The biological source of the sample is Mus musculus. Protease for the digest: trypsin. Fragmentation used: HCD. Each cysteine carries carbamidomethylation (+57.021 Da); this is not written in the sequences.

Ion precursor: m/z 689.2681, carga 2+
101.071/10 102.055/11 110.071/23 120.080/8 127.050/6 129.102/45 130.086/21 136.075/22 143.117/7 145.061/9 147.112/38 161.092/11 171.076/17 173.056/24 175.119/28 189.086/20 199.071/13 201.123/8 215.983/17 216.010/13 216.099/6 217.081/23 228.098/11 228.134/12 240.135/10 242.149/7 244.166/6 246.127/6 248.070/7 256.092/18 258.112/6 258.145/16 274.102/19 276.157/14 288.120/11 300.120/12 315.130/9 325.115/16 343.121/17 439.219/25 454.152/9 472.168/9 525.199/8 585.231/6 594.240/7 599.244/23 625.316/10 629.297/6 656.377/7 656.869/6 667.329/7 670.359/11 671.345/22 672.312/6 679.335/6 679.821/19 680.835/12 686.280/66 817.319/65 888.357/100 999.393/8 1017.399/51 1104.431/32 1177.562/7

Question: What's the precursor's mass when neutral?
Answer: Neutral mass = 2 × (m/z − 1.00728) = 1376.522 Da.

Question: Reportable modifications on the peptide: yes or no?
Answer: No reportable modification.

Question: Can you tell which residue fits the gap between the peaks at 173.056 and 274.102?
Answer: The separation is 101.046, consistent with threonine (T) at residue mass 101.048.

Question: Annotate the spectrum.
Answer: Imm-E at 102.055, y1-H2O at 129.102, y1-NH3 at 130.086, Imm-Y at 136.075, a2 at 145.061, y1 at 147.112, internal TS-CO at 161.092, internal TS-H2O at 171.076, b2 at 173.056, internal TS at 189.086, internal DT-H2O at 199.071, internal DT at 217.081, internal SC at 248.070, b3-H2O at 256.092, y2-H2O at 258.145, b3 at 274.102, y2 at 276.157, internal SEA at 288.120, b4-H2O at 343.121, y3 at 439.219, b5-H2O at 472.168, y10-H2O++ at 594.240, y4 at 599.244, y5 at 686.280, y6 at 817.319, y7 at 888.357, y8-H2O at 999.393, y8 at 1017.399, y9 at 1104.431

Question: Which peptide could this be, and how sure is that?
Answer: GDTSEAMSCYEK (99%)